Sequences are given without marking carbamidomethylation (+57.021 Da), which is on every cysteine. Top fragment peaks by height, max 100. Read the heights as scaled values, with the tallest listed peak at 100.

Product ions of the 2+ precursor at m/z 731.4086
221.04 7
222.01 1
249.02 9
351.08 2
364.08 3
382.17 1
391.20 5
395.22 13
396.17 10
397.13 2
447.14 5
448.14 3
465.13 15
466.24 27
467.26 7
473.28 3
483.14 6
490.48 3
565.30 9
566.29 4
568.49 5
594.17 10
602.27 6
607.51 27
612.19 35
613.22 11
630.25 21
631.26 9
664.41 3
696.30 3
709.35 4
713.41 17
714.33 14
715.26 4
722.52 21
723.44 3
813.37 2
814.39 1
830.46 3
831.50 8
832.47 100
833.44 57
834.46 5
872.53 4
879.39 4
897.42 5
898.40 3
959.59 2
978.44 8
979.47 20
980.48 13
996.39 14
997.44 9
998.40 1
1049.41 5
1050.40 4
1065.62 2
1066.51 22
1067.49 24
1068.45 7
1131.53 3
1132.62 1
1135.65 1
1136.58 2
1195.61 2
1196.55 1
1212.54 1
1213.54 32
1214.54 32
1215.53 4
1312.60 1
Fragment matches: 395.22 (y3 +PFK[Label:2H(4)]) | 466.24 (y4 +A) | 565.30 (y5 +V) | 664.41 (y6 +V) | 832.47 (y8 +PA) | 979.47 (y9 +F) | 490.48 (y9^2) | 1066.51 (y10 +S) | 1213.54 (y11 +F) | 607.51 (y11^2) | 249.02 (b2 +TF) | 396.17 (b3 +F) | 483.14 (b4 +S) | 630.25 (b5 +F) | 897.42 (b8 +PAV) | 996.39 (b9 +V) | 1067.49 (b10 +A) | 1195.61 (y11-H2O) | 465.13 (b4-H2O) | 612.19 (b5-H2O) | 709.35 (b6-H2O) | 879.39 (b8-H2O) | 978.44 (b9-H2O) | 221.04 (a2) | 602.27 (a5) | 722.52 (precursor-H2O^2) | 397.13 (b3+i) | 467.26 (y4+i) | 566.29 (y5+i) | 613.22 (b5-H2O+i) | 631.26 (b5+i) | 833.44 (y8+i) | 898.40 (b8+i) | 980.48 (y9+i) | 997.44 (b9+i) | 1068.45 (b10+i)
ID: TFFSFPAVVAPFK[Label:2H(4)]
Certainty: confident
Other candidates: none
Mods: a SILAC label on K13
Formula: C75H100[2H]4N14O16
Error: +1.4 ppm
Backbone bonds with an ion: 8 of 12
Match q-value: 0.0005
From protein: Glycine--tRNA ligase (GARS1, P41250)
Neutral mass: 1460.803 Da

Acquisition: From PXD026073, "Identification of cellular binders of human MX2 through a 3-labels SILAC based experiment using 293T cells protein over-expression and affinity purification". The sample analysed here came from Homo sapiens. The study searches for cellular proteins that bind the interferon-induced antiviral protein MX2 in human 293T cells. Tagged MX2, MX1, the MX2 R11-13A mutant, GFP or GFP fused to the MX2 amino-terminal domain, or empty vector were over-expressed in cells labelled by 3-plex SILAC, affinity purified, pooled and compared by binding protein ratios. SILAC-labelled 293T cells transfected with tagged constructs; streptavidin affinity purification; pooled samples on SDS-PAGE, in-gel trypsin digestion; nanoLC C18 reversed phase, Orbitrap Velos Pro, data-dependent Top20 CID. Conditions of this sample: strain: 293T; material: cell lysate; extract: streptavidin affinity purification. The proteins underwent trypsin digestion. The mass spectrometer used for acquisition was LTQ Orbitrap Velos. Low-resolution MS/MS; allow 0.5 m/z on fragment masses.